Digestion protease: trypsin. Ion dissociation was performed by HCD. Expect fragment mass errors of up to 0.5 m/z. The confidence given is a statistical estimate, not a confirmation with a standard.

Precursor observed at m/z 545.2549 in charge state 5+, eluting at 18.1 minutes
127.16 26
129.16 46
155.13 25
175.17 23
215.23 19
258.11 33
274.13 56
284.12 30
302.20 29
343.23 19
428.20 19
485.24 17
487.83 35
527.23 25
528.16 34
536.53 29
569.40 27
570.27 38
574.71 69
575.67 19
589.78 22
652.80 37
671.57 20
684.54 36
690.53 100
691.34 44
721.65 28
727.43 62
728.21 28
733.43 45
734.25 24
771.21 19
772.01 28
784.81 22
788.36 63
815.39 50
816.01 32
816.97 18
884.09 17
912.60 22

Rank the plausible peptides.
GAELGPEGSTGHSYNQYSQRYHQR 0.99

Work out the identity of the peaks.
mz,ion
175.17,y1
302.20,y4²⁺
487.83,y7²⁺
569.40,y8²⁺
772.01,y11²⁺
815.39,y12²⁺
884.09,y13²⁺
589.78,y13³⁺
912.60,y14²⁺
671.57,y16³⁺
733.43,y18³⁺
129.16,b2
258.11,b3
428.20,b5
343.23,a4
690.53,y17³⁺ or y10²⁺

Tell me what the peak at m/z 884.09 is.
m/z 884.09 is due to y13²⁺, that is, the last 13 residues (HSYNQYSQRYHQR), charge 2+.

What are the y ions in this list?
y1, y4, y7, y8, y11, y12, y13, y14, y16 and y18.